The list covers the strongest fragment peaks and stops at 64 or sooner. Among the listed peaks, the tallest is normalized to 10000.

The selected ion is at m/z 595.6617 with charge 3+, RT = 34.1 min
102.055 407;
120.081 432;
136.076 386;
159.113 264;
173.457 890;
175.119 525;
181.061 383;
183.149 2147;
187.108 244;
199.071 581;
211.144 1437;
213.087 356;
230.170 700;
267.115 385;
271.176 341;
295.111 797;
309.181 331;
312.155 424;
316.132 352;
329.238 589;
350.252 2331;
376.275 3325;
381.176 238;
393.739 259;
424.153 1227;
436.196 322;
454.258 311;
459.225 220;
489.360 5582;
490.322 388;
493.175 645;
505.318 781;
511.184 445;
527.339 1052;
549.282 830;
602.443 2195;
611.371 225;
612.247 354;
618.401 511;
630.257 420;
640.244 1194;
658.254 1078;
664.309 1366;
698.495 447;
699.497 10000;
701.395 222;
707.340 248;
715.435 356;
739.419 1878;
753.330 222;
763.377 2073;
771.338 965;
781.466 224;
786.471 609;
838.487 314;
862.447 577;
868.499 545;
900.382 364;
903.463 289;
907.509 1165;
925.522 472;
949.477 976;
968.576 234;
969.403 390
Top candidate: M(+15.99)FESFIESVPLLK(+229.16) [secure, 99%]
Mods: oxidation on M1 and a TMT 6/10/11-plex tag on K13
Matched intensity: 63%
Bonds covered: 10 of 12
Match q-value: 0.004
Source protein: cAMP-dependent protein kinase type II-alpha regulatory subunit (PRKAR2A, P13861)
Observed mass: 1783.963 Da
What each peak is:
y1	376.275
y2	489.360
y3	602.443
y4	699.497
y4²⁺	350.252
b2	295.111
b3	424.153
b4	511.184
b5	658.254
b6	771.338
b7	900.382
b4-H2O	493.175
b5-H2O	640.244
b6-CH4SO	707.340
b6-H2O	753.330
b8-H2O	969.403
a2	267.115
a5	630.257
int. SV-CO	159.113
int. PL-CO	183.149
int. SV	187.108
int. PL	211.144
imm. E	102.055
imm. F	120.081
cleaved tag	230.170

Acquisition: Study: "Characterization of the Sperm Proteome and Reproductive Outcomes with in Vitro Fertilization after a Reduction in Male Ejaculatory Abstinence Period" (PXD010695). Source species: Homo sapiens. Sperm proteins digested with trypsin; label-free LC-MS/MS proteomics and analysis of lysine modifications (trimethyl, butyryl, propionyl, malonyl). Sample conditions: material: sperm from semen; clinical group: normal. Digestion: trypsin. The fragmentation method was HCD, and the measurements were made on Orbitrap Fusion.